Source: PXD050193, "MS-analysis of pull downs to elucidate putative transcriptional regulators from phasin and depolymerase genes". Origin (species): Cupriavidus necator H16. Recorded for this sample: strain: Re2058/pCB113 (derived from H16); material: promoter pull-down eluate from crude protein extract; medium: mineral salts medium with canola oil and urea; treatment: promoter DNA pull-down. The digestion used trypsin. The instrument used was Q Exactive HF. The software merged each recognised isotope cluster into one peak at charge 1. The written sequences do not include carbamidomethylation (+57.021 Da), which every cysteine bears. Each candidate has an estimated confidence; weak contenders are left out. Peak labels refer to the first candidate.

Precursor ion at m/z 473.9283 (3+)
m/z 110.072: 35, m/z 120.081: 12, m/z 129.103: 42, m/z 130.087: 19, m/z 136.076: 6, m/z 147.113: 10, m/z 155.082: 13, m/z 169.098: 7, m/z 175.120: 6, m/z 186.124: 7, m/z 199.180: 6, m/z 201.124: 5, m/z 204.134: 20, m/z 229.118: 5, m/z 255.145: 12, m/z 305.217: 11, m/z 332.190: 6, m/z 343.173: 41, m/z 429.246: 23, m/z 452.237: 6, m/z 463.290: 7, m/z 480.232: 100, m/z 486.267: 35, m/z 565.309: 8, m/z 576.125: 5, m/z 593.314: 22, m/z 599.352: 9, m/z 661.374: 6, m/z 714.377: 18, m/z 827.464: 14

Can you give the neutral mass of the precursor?
1418.763 Da, which is the difference m/z − 1.00728 multiplied by 3.

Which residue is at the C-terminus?
Lysine, i.e. K.

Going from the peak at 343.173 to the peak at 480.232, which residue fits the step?
Observed difference: 137.059. Matching residue: histidine (H). Residue mass: 137.059.

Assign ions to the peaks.
147.113 → y1
204.134 → y2
332.190 → y4
429.246 → y5
486.267 → y6
599.352 → y7
714.377 → y8
827.464 → y9
343.173 → b3
480.232 → b4
593.314 → b5
129.103 → y1-H2O
130.087 → y1-NH3
186.124 → y2-H2O
452.237 → a4
155.082 → int GP
201.124 → int ID-CO
229.118 → int ID
110.072 → Imm-H

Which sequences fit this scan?
RADHIIDIGPGAGK (very high, 99%)

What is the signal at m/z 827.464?
mz=827.464; ion=y9; description=the last 9 residues (IDIGPGAGK), charge 1+

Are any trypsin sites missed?
Missed cleavage count: 1; located after R1.

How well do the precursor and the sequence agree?
The calculated m/z comes out at 473.9283, for an error of 0.0 ppm.